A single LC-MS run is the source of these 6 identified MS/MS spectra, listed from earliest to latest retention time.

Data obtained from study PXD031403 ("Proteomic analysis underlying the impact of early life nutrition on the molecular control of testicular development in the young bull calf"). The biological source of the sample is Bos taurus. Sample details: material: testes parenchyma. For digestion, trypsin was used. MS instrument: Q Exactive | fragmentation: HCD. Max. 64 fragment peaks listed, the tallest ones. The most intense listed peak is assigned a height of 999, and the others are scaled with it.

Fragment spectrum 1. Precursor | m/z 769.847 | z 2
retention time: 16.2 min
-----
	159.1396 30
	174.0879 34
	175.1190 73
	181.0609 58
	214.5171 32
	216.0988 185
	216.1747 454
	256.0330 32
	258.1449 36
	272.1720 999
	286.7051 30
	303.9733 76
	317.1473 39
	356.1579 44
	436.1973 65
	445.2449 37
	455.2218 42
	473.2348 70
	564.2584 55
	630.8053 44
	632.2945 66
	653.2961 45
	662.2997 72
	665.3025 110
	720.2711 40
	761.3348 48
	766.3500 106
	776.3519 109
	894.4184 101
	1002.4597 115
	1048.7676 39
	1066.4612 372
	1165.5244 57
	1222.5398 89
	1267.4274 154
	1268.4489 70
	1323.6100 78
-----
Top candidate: SQTGVGDQTTQNM(ox)R, probability 99%
Elemental formula: C58H99N21O26S | Matched intensity: 44% | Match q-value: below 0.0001
Annotated peaks:
-----
	159.1396 30 = unknown
	174.0879 34 = unknown
	175.1190 73 = y1
	181.0609 58 = unknown
	214.5171 32 = unknown
	216.0988 185 = b2
	216.1747 454 = unknown
	256.0330 32 = unknown
	258.1449 36 = int. TGV
	272.1720 999 = unknown
	286.7051 30 = unknown
	303.9733 76 = unknown
	317.1473 39 = b3
	356.1579 44 = b4-H2O
	436.1973 65 = y3
	445.2449 37 = unknown
	455.2218 42 = b5-H2O
	473.2348 70 = b5
	564.2584 55 = y4
	630.8053 44 = unknown
	632.2945 66 = unknown
	653.2961 45 = y12-H2O^2+
	662.2997 72 = y12^2+
	665.3025 110 = y5
	720.2711 40 = unknown
	761.3348 48 = precursor-NH3^2+
	766.3500 106 = y6
	776.3519 109 = unknown
	894.4184 101 = y7
	1002.4597 115 = y9-CH4SO
	1048.7676 39 = unknown
	1066.4612 372 = y9
	1165.5244 57 = y10
	1222.5398 89 = y11
	1267.4274 154 = unknown
	1268.4489 70 = unknown
	1323.6100 78 = y12
-----

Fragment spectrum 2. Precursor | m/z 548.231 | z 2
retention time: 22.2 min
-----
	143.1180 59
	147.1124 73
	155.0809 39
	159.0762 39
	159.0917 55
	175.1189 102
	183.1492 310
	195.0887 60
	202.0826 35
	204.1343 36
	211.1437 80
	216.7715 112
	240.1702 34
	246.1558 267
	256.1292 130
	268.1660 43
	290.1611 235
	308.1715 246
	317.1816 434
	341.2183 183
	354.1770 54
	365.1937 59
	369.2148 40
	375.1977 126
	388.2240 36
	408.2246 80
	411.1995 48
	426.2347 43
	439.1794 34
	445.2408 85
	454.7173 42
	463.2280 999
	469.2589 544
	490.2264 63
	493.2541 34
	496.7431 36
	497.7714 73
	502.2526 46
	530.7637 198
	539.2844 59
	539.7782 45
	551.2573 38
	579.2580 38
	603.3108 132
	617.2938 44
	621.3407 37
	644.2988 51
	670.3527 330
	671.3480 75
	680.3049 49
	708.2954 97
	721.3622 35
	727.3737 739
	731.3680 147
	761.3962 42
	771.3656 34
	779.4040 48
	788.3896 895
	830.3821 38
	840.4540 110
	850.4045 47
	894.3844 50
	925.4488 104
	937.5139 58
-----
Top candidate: NSWEM(ox)QER, probability 90%
Elemental formula: C44H66N14O17S | Matched intensity: 6% | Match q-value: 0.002
Annotated peaks:
-----
	143.1180 59 = unknown
	147.1124 73 = unknown
	155.0809 39 = unknown
	159.0762 39 = unknown
	159.0917 55 = immonium W
	175.1189 102 = y1
	183.1492 310 = unknown
	195.0887 60 = unknown
	202.0826 35 = b2
	204.1343 36 = unknown
	211.1437 80 = unknown
	216.7715 112 = unknown
	240.1702 34 = unknown
	246.1558 267 = unknown
	256.1292 130 = unknown
	268.1660 43 = unknown
	290.1611 235 = unknown
	308.1715 246 = unknown
	317.1816 434 = unknown
	341.2183 183 = unknown
	354.1770 54 = unknown
	365.1937 59 = unknown
	369.2148 40 = unknown
	375.1977 126 = unknown
	388.2240 36 = unknown
	408.2246 80 = unknown
	411.1995 48 = unknown
	426.2347 43 = unknown
	439.1794 34 = y6-NH3^2+
	445.2408 85 = unknown
	454.7173 42 = unknown
	463.2280 999 = unknown
	469.2589 544 = unknown
	490.2264 63 = unknown
	493.2541 34 = unknown
	496.7431 36 = unknown
	497.7714 73 = unknown
	502.2526 46 = unknown
	530.7637 198 = unknown
	539.2844 59 = unknown
	539.7782 45 = unknown
	551.2573 38 = unknown
	579.2580 38 = y4
	603.3108 132 = unknown
	617.2938 44 = unknown
	621.3407 37 = unknown
	644.2988 51 = y5-CH4SO
	670.3527 330 = unknown
	671.3480 75 = unknown
	680.3049 49 = unknown
	708.2954 97 = y5
	721.3622 35 = unknown
	727.3737 739 = unknown
	731.3680 147 = unknown
	761.3962 42 = unknown
	771.3656 34 = unknown
	779.4040 48 = unknown
	788.3896 895 = unknown
	830.3821 38 = y6-CH4SO
	840.4540 110 = unknown
	850.4045 47 = unknown
	894.3844 50 = y6
	925.4488 104 = unknown
	937.5139 58 = unknown
-----

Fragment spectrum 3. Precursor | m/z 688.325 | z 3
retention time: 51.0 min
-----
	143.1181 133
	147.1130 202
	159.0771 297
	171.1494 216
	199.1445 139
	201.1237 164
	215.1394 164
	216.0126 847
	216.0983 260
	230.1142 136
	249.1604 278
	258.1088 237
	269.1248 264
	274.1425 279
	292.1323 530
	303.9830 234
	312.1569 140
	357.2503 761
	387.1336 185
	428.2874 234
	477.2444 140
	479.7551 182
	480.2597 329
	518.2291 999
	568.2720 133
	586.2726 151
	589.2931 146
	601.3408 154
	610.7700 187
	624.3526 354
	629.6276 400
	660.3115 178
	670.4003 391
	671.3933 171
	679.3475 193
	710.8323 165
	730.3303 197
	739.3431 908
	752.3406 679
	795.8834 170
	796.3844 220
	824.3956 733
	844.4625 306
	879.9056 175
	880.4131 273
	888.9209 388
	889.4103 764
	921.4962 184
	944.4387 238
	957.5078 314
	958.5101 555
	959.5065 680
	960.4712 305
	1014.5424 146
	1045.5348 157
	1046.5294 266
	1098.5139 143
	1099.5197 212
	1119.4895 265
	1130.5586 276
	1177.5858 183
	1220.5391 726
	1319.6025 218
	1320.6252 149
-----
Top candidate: ASQEGLGTVTTEHPHPEC(cam)L, probability 99%
Elemental formula: C86H135N25O32S | Matched intensity: 49% | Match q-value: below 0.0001
Annotated peaks:
-----
	143.1181 133 = unknown
	147.1130 202 = unknown
	159.0771 297 = b2
	171.1494 216 = unknown
	199.1445 139 = unknown
	201.1237 164 = int. TV
	215.1394 164 = unknown
	216.0126 847 = unknown
	216.0983 260 = int. SQ
	230.1142 136 = int. QE-CO
	249.1604 278 = unknown
	258.1088 237 = int. QE
	269.1248 264 = b3-H2O
	274.1425 279 = unknown
	292.1323 530 = y2
	303.9830 234 = unknown
	312.1569 140 = unknown
	357.2503 761 = unknown
	387.1336 185 = int. PEC(cam)
	428.2874 234 = unknown
	477.2444 140 = unknown
	479.7551 182 = unknown
	480.2597 329 = unknown
	518.2291 999 = y4
	568.2720 133 = b6-H2O
	586.2726 151 = unknown
	589.2931 146 = unknown
	601.3408 154 = unknown
	610.7700 187 = y10^2+
	624.3526 354 = unknown
	629.6276 400 = unknown
	660.3115 178 = y11^2+
	670.4003 391 = unknown
	671.3933 171 = unknown
	679.3475 193 = unknown
	710.8323 165 = y12^2+
	730.3303 197 = y13-H2O^2+
	739.3431 908 = y13^2+
	752.3406 679 = y6
	795.8834 170 = y14^2+
	796.3844 220 = y14^2+ isotope
	824.3956 733 = y15^2+
	844.4625 306 = unknown
	879.9056 175 = y16-H2O^2+
	880.4131 273 = y16-H2O^2+ isotope
	888.9209 388 = y16^2+
	889.4103 764 = y7
	921.4962 184 = unknown
	944.4387 238 = y17-NH3^2+
	957.5078 314 = unknown
	958.5101 555 = unknown
	959.5065 680 = unknown
	960.4712 305 = unknown
	1014.5424 146 = unknown
	1045.5348 157 = unknown
	1046.5294 266 = unknown
	1098.5139 143 = unknown
	1099.5197 212 = unknown
	1119.4895 265 = y9
	1130.5586 276 = unknown
	1177.5858 183 = unknown
	1220.5391 726 = y10
	1319.6025 218 = y11
	1320.6252 149 = unknown
-----

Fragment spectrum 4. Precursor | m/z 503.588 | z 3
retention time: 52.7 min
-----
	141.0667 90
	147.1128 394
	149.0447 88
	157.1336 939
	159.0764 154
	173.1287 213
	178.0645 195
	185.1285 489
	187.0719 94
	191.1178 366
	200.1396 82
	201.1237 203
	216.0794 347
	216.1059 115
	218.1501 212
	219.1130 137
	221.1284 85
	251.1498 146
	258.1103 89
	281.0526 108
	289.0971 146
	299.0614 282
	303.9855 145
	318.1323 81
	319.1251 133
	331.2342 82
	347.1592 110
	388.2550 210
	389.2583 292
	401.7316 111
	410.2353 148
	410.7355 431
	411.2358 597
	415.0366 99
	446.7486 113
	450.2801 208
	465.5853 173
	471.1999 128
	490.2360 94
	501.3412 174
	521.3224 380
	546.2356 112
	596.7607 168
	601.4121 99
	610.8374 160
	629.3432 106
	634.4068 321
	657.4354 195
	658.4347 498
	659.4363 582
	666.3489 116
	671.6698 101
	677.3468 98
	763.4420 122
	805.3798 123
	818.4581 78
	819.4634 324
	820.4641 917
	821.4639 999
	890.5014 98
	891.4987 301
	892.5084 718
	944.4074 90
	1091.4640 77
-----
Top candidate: C(cam)QSLQEELAFRK, probability 90%
Elemental formula: C64H105N19O21S | Matched intensity: 14% | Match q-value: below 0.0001
Annotated peaks:
-----
	141.0667 90 = unknown
	147.1128 394 = y1
	149.0447 88 = unknown
	157.1336 939 = unknown
	159.0764 154 = unknown
	173.1287 213 = unknown
	178.0645 195 = unknown
	185.1285 489 = unknown
	187.0719 94 = unknown
	191.1178 366 = unknown
	200.1396 82 = unknown
	201.1237 203 = unknown
	216.0794 347 = unknown
	216.1059 115 = unknown
	218.1501 212 = unknown
	219.1130 137 = unknown
	221.1284 85 = unknown
	251.1498 146 = unknown
	258.1103 89 = unknown
	281.0526 108 = unknown
	289.0971 146 = b2
	299.0614 282 = unknown
	303.9855 145 = unknown
	318.1323 81 = unknown
	319.1251 133 = unknown
	331.2342 82 = unknown
	347.1592 110 = unknown
	388.2550 210 = unknown
	389.2583 292 = unknown
	401.7316 111 = unknown
	410.2353 148 = unknown
	410.7355 431 = unknown
	411.2358 597 = unknown
	415.0366 99 = unknown
	446.7486 113 = y7^2+
	450.2801 208 = y3
	465.5853 173 = unknown
	471.1999 128 = b4-H2O
	490.2360 94 = unknown
	501.3412 174 = unknown
	521.3224 380 = y4
	546.2356 112 = unknown
	596.7607 168 = unknown
	601.4121 99 = unknown
	610.8374 160 = y10^2+
	629.3432 106 = unknown
	634.4068 321 = y5
	657.4354 195 = unknown
	658.4347 498 = unknown
	659.4363 582 = unknown
	666.3489 116 = y11-NH3^2+
	671.6698 101 = unknown
	677.3468 98 = unknown
	763.4420 122 = y6
	805.3798 123 = unknown
	818.4581 78 = unknown
	819.4634 324 = unknown
	820.4641 917 = unknown
	821.4639 999 = unknown
	890.5014 98 = unknown
	891.4987 301 = unknown
	892.5084 718 = unknown
	944.4074 90 = unknown
	1091.4640 77 = unknown
-----

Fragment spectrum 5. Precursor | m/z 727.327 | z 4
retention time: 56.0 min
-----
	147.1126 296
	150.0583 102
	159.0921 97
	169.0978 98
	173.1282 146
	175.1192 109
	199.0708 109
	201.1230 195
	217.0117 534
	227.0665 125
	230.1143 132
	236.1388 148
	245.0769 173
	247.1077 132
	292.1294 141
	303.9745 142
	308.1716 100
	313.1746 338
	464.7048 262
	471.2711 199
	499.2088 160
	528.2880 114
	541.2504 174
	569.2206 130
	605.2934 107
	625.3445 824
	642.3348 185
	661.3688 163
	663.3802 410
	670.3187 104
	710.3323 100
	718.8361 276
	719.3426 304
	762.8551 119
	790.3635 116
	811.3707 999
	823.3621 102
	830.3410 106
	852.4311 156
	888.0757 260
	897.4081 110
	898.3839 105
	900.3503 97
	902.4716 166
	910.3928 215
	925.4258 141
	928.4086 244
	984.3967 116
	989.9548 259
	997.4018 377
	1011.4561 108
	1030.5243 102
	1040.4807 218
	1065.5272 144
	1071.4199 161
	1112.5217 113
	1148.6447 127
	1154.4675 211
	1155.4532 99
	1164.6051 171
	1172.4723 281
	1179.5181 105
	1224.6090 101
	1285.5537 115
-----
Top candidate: EDPERSDVEDLPAFEHGGGEDPGPGAAR, probability 90%
Elemental formula: C121H180N36O48 | Matched intensity: 46% | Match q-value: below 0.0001
Annotated peaks:
-----
	147.1126 296 = unknown
	150.0583 102 = unknown
	159.0921 97 = unknown
	169.0978 98 = int. PA
	173.1282 146 = unknown
	175.1192 109 = y1
	199.0708 109 = unknown
	201.1230 195 = unknown
	217.0117 534 = unknown
	227.0665 125 = b2-H2O
	230.1143 132 = unknown
	236.1388 148 = y5^2+
	245.0769 173 = b2
	247.1077 132 = unknown
	292.1294 141 = unknown
	303.9745 142 = unknown
	308.1716 100 = unknown
	313.1746 338 = y7^2+
	464.7048 262 = b8^2+
	471.2711 199 = y5
	499.2088 160 = unknown
	528.2880 114 = y6
	541.2504 174 = y17^3+
	569.2206 130 = unknown
	605.2934 107 = unknown
	625.3445 824 = y7
	642.3348 185 = unknown
	661.3688 163 = unknown
	663.3802 410 = unknown
	670.3187 104 = unknown
	710.3323 100 = unknown
	718.8361 276 = unknown
	719.3426 304 = unknown
	762.8551 119 = y16^2+
	790.3635 116 = unknown
	811.3707 999 = y17^2+
	823.3621 102 = unknown
	830.3410 106 = unknown
	852.4311 156 = unknown
	888.0757 260 = y26^3+
	897.4081 110 = unknown
	898.3839 105 = unknown
	900.3503 97 = unknown
	902.4716 166 = unknown
	910.3928 215 = b8-H2O
	925.4258 141 = y19^2+
	928.4086 244 = b8
	984.3967 116 = unknown
	989.9548 259 = y20^2+
	997.4018 377 = unknown
	1011.4561 108 = unknown
	1030.5243 102 = unknown
	1040.4807 218 = y12
	1065.5272 144 = unknown
	1071.4199 161 = unknown
	1112.5217 113 = unknown
	1148.6447 127 = unknown
	1154.4675 211 = b10-H2O
	1155.4532 99 = b10-NH3
	1164.6051 171 = unknown
	1172.4723 281 = b10
	1179.5181 105 = unknown
	1224.6090 101 = unknown
	1285.5537 115 = b11
-----

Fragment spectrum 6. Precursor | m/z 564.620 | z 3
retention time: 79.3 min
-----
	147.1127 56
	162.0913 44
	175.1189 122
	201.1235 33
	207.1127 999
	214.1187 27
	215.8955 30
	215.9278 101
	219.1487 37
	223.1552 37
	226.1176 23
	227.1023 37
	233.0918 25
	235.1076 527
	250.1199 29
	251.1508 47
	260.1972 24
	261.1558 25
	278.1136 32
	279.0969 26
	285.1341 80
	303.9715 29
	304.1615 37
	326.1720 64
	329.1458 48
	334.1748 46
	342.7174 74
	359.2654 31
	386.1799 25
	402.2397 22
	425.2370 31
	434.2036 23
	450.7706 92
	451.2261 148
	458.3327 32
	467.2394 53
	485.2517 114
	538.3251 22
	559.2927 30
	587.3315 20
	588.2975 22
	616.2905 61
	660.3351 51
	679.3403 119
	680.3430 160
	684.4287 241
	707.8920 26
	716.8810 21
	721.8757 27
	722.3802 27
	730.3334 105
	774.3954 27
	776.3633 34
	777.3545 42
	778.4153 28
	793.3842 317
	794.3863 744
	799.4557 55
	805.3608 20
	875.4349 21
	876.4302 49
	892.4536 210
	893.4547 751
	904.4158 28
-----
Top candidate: HFTVMNYDPEVVLK, probability 90%
Elemental formula: C78H118N18O22S | Matched intensity: 15% | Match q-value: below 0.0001
Annotated peaks:
-----
	147.1127 56 = y1
	162.0913 44 = unknown
	175.1189 122 = unknown
	201.1235 33 = unknown
	207.1127 999 = unknown
	214.1187 27 = unknown
	215.8955 30 = unknown
	215.9278 101 = unknown
	219.1487 37 = unknown
	223.1552 37 = unknown
	226.1176 23 = unknown
	227.1023 37 = unknown
	233.0918 25 = unknown
	235.1076 527 = unknown
	250.1199 29 = unknown
	251.1508 47 = unknown
	260.1972 24 = y2
	261.1558 25 = unknown
	278.1136 32 = unknown
	279.0969 26 = unknown
	285.1341 80 = b2
	303.9715 29 = unknown
	304.1615 37 = unknown
	326.1720 64 = unknown
	329.1458 48 = unknown
	334.1748 46 = unknown
	342.7174 74 = y6^2+
	359.2654 31 = y3
	386.1799 25 = b3
	402.2397 22 = unknown
	425.2370 31 = unknown
	434.2036 23 = unknown
	450.7706 92 = unknown
	451.2261 148 = unknown
	458.3327 32 = y4
	467.2394 53 = b4-H2O
	485.2517 114 = b4
	538.3251 22 = unknown
	559.2927 30 = unknown
	587.3315 20 = unknown
	588.2975 22 = a5
	616.2905 61 = b5
	660.3351 51 = unknown
	679.3403 119 = unknown
	680.3430 160 = unknown
	684.4287 241 = y6
	707.8920 26 = unknown
	716.8810 21 = unknown
	721.8757 27 = unknown
	722.3802 27 = unknown
	730.3334 105 = b6
	774.3954 27 = unknown
	776.3633 34 = unknown
	777.3545 42 = unknown
	778.4153 28 = unknown
	793.3842 317 = unknown
	794.3863 744 = unknown
	799.4557 55 = y7
	805.3608 20 = unknown
	875.4349 21 = unknown
	876.4302 49 = unknown
	892.4536 210 = unknown
	893.4547 751 = unknown
	904.4158 28 = unknown
-----